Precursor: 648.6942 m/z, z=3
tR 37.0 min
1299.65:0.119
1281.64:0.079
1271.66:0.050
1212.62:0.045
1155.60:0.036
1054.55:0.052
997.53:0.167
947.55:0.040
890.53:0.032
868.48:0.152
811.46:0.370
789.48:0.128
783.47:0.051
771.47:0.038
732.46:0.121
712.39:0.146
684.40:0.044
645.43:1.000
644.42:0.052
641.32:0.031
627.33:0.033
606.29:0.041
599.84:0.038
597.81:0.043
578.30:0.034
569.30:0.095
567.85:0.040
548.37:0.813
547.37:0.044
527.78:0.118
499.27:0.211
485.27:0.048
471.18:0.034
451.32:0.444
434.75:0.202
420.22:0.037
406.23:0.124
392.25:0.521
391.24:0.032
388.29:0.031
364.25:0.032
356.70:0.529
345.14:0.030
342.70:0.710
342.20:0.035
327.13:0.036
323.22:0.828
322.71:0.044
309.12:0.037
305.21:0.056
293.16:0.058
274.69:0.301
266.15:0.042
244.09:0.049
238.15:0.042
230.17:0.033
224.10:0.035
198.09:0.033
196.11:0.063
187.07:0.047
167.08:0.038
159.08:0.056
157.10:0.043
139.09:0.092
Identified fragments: 274.69 = y_2²⁺, 305.21 = intact tag, 323.22 = y_3²⁺, 451.32 = y_1, 548.37 = y_2, 645.43 = y_3, 684.40 = a_3, 712.39 = b_3, 732.46 = y_4, 771.47 = y_5-H2O, 789.48 = y_5, 1155.60 = b_8, 1212.62 = b_9, 1271.66 = a_10, 1281.64 = b_10-H2O, 1299.65 = b_10
Best hit: (+304.21)-LT(+79.97)LTAVDGGSPPK(+304.21)
Chance of being right: 0.60
Not ruled out: (+304.21)-LTLT(+79.97)AVDGGSPPK(+304.21), 0.20; (+304.21)-LT(+79.97)ITAVDGGSPPK(+304.21), 0.15

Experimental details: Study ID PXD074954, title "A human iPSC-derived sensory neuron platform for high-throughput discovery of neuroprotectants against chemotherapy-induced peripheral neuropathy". The sample under study is from Homo sapiens. Experimental condition: run type: fraction series; extract: Fe-NTA phosphopeptide enrichment; fraction: 4. Proteolytic enzyme: trypsin. Peptides were fragmented with HCD and the spectra were recorded on Orbitrap Ascend.